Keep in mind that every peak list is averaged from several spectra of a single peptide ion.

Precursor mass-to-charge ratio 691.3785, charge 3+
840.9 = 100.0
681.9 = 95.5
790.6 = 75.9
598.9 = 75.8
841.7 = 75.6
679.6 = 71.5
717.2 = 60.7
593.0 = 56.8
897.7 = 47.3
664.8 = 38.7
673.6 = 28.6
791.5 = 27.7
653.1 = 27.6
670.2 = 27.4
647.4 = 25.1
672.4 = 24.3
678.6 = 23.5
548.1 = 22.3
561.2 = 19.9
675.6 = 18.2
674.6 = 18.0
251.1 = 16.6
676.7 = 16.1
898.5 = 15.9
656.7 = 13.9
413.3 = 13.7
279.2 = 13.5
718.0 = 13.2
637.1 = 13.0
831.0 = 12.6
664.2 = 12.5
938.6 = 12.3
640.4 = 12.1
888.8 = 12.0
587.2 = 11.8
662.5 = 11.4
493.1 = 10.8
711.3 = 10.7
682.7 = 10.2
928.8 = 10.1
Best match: DYLTM[Oxidation]AGPLGVTHLLVLSR
Assignment confidence: 99%
Mods: oxidation on M5
Monoisotopic mass: 2071.1136 Da
Organism: Schizosaccharomyces pombe
Residues whose order the peaks leave open: D1-Y2, P8-L9, G10-V11, T12-L14, L15-R19
Marked peaks: [(840.9, "y16^2+"), (681.9, "y13^2+"), (790.6, "y15^2+"), (598.9, "y17^3+"), (717.2, "y14^2+"), (897.7, "y17^2+"), (653.1, "y12^2+"), (548.1, "y10^2+"), (561.2, "y16^3+"), (251.1, "a2"), (279.2, "b2"), (938.6, "y8"), (640.4, "b5"), (587.2, "y5"), (493.1, "b4"), (711.3, "b6")]

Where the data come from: The sample was sourced from Schizosaccharomyces pombe. Peptides were fragmented with CID. MS2 resolution: low (0.5 m/z tolerance).